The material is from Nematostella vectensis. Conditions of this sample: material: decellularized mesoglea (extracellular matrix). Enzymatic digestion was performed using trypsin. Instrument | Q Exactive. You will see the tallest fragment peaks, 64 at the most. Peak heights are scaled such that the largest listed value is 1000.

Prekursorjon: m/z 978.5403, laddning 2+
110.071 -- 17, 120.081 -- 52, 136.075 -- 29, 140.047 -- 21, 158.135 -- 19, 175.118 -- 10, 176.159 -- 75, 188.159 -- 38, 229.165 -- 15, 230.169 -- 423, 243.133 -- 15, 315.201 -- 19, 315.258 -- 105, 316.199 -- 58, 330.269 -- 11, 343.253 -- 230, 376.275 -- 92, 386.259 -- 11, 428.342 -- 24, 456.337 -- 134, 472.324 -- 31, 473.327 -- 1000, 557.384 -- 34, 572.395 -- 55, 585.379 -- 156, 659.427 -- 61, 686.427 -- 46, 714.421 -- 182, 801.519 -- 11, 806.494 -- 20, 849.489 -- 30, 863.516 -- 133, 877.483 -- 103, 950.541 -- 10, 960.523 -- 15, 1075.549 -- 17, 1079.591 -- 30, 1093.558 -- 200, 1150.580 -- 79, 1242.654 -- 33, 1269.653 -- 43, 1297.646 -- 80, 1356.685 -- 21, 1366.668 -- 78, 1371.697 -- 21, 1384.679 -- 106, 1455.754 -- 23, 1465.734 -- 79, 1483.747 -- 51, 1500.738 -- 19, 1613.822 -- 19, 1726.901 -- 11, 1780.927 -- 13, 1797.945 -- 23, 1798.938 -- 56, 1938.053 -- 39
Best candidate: (+229.16)-LLEEYTDGFSVPK(+229.16)
Confidence: secure
Next best: none close
Modified residues: a TMT 6/10/11-plex tag on the N-terminus and a TMT 6/10/11-plex tag on K13
Theoretical neutral mass: 1955.0657 Da
Backbone bonds with an ion: 11 of 12
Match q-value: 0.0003
Precursor neutral mass: 1955.066 Da
Marked peaks:
376.275: y1 +K(+229.16)
473.327: y2 +P
572.395: y3 +V
659.427: y4 +S
806.494: y5 +F
863.516: y6 +G
1079.591: y8 +TD
1242.654: y9 +Y
1371.697: y10 +E
1500.738: y11 +E
1613.822: y12 +L
343.253: b1 +(+229.16)-L
456.337: b2 +L
585.379: b3 +E
714.421: b4 +E
877.483: b5 +Y
1093.558: b7 +TD
1150.580: b8 +G
1297.646: b9 +F
1384.679: b10 +S
1483.747: b11 +V
960.523: b6-H2O
1075.549: b7-H2O
1366.668: b10-H2O
1465.734: b11-H2O
315.258: a1
428.342: a2
557.384: a3
686.427: a4
849.489: a5
1269.653: a9
1356.685: a10
1455.754: a11
243.133: int. LE
120.081: Imm-F
136.075: Imm-Y
230.169: intact tag